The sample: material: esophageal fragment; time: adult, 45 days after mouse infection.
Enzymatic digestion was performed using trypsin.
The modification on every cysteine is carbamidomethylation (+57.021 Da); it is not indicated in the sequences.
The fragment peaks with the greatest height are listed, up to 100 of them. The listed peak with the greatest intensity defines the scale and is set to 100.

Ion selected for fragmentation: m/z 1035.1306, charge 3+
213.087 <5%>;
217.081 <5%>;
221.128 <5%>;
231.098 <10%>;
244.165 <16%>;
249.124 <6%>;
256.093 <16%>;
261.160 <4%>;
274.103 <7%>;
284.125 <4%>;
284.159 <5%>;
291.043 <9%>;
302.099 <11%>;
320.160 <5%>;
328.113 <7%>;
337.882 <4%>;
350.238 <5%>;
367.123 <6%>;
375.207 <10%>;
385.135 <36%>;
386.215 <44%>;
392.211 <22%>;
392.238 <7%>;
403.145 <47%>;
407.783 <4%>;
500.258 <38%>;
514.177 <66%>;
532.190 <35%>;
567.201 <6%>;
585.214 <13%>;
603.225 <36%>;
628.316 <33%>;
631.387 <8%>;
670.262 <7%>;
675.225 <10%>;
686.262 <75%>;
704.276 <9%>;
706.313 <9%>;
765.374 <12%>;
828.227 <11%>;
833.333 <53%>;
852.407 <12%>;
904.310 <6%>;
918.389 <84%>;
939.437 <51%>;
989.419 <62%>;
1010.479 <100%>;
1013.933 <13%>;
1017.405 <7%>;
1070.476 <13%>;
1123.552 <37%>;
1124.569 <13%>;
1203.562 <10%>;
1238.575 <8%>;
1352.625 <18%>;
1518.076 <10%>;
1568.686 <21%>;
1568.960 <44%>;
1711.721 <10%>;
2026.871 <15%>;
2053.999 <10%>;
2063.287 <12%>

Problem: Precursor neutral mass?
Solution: 3102.370 Da, obtained as 3 × (m/z − 1.00728).

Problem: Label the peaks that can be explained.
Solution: 386.215 y3, 500.258 y4, 628.316 y5, 765.374 y6, 852.407 y7, 939.437 y8, 1010.479 y9, 1123.552 y10, 1238.575 y11, 1352.625 y12, 1711.721 y15, 2026.871 y18, 1013.933 y18++, 1070.476 y19++, 302.099 b3, 403.145 b4, 532.190 b5, 603.225 b6, 704.276 b7, 385.135 b4-H2O, 514.177 b5-H2O, 585.214 b6-H2O, 686.262 b7-H2O, 833.333 b8-H2O, 274.103 a3, 213.087 int. TE-H2O, 217.081 int. DT, 221.128 int. TF-CO, 231.098 int. TE, 249.124 int. TF, 261.160 int. FI, 320.160 int. ATF

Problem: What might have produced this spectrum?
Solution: {"[Acetyl]-SGDTEATFILSLDDDENDIASSHQNPNR": "99%"}